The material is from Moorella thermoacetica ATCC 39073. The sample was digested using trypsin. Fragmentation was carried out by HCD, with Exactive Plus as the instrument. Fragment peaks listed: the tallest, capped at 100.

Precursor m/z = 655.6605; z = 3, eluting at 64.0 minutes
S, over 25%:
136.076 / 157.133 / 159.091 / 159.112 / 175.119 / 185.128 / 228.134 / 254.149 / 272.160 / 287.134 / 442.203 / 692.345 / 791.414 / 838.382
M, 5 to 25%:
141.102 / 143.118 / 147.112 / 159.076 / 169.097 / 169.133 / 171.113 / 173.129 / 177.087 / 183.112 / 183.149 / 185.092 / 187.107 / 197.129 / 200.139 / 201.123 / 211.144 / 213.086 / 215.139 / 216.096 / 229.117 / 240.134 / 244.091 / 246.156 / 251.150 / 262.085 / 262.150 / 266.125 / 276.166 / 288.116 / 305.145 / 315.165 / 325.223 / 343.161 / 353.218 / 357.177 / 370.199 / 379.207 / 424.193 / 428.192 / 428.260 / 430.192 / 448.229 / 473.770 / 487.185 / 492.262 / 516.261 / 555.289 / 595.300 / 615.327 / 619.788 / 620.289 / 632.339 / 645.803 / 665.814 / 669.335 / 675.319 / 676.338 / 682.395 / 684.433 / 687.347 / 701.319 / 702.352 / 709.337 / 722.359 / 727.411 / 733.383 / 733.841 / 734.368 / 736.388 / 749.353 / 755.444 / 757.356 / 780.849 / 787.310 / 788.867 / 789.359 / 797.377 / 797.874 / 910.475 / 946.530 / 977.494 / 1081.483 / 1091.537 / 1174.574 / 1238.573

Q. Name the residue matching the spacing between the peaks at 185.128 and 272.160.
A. That is a gap of 87.032, so it matches serine (S) (residue mass 87.032).

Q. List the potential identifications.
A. LASVQDLM[+15.9949]NWVHIHQSA, 99%

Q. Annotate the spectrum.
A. 157.133 [a2], 159.076 [y2-H2O], 159.091 [imm. W], 159.112 [internal SV-CO], 169.097 [internal SV-H2O], 177.087 [y2], 185.128 [b2], 187.107 [internal SV], 200.139 [internal VQ-CO], 201.123 [internal DL-CO], 216.096 [internal QS], 228.134 [internal VQ], 229.117 [internal DL], 244.091 [internal QD], 251.150 [internal HI], 254.149 [b3-H2O], 262.085 [internal M[+15.9949]N], 266.125 [internal HQ], 272.160 [b3], 287.134 [y3-H2O], 288.116 [y3-NH3], 305.145 [y3], 315.165 [internal SVQ], 343.161 [internal VQD], 353.218 [b4-H2O], 357.177 [internal QDL], 379.207 [internal IHQ], 424.193 [y4-H2O], 430.192 [internal SVQD], 442.203 [y4], 555.289 [y5], 619.788 [y10++], 620.289 [y10++ isotope], 675.319 [y6-NH3], 676.338 [y11++], 692.345 [y6], 733.841 [y12++], 788.867 [y13-H2O++], 789.359 [y13-NH3++], 791.414 [y7], 797.874 [y13++], 977.494 [y8], 1091.537 [y9], 1174.574 [y10-CH4SO], 1238.573 [y10]

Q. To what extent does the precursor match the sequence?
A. From the calculated m/z, 655.6598, an error of +1.1 ppm follows.

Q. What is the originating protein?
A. 4Fe-4S ferredoxin, iron-sulfur binding protein (Moth_1884, Q2RHA5), residues 160 to 176.

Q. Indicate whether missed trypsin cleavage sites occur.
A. None were missed.